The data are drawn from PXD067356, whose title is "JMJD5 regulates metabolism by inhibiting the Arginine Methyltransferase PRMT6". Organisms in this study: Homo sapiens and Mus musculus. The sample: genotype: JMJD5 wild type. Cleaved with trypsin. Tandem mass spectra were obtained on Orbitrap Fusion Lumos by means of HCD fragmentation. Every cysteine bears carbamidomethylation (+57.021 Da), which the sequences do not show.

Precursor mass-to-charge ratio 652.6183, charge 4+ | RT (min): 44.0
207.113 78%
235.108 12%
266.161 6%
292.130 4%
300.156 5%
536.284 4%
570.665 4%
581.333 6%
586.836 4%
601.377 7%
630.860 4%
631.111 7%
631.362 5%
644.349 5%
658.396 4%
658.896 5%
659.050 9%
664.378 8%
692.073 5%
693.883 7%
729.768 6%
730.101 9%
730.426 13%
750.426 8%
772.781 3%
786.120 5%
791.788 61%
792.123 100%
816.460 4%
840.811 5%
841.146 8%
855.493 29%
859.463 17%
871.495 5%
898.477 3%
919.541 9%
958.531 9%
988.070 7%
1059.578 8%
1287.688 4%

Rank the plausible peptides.
SFGELVHKPLLVDLTVEEGQRLK
Conf.: 99%
Lower-ranked matches: none close

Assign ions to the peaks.
207.113 (a_2); 235.108 (b_2); 266.161 (internal-HK); 292.130 (b_3); 300.156 (internal-GEL); 570.665 (y_15^3); 586.836 (y_10^2); 601.377 (y_5); 630.860 (y_22^4); 631.111 (y_22^4 isotope); 631.362 (y_22^4 2nd isotope); 644.349 (y_11^2); 659.050 (y_17^3); 692.073 (y_18^3); 693.883 (y_12^2); 729.768 (y_19^3); 730.101 (y_19^3 isotope); 730.426 (y_6); 750.426 (y_13^2); 772.781 (y_20^3); 791.788 (y_21^3); 792.123 (y_21^3 isotope); 816.460 (b_15-18^2); 840.811 (y_22^3); 841.146 (y_22^3 isotope); 855.493 (y_15^2); 859.463 (y_7); 898.477 (b_8); 919.541 (y_16^2); 958.531 (y_8); 988.070 (y_17^2); 1059.578 (y_9); 1287.688 (y_11)